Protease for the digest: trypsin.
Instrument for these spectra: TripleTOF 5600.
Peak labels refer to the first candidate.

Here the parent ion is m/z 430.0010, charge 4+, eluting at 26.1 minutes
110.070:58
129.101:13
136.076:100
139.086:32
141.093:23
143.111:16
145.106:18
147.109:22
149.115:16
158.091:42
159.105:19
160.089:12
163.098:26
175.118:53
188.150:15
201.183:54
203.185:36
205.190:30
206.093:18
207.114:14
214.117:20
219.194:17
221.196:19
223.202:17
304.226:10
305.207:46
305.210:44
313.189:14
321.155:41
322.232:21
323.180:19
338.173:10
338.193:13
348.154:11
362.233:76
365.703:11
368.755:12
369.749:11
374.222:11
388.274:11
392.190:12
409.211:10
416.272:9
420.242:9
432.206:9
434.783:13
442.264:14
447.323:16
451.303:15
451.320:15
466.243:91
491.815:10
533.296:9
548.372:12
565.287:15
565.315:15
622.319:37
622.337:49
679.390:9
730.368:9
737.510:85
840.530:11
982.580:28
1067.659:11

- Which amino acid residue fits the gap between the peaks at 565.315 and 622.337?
  The match is glycine (G): gap 57.022, residue mass 57.021.

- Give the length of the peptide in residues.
  Number of residues: 10.

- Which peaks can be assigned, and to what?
  175.118 → y1
409.211 → y3
466.243 → y4
565.315 → y5
622.337 → y6
737.510 → b1
434.783 → b2^2+
982.580 → b3
158.091 → y1-NH3
321.155 → y2-NH3
392.190 → y3-NH3
214.117 → internal-GVG
136.076 → imm. Y

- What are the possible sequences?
  [iTRAQ8plex]-K[iTRAQ8plex]MNLGVGAYR, 99%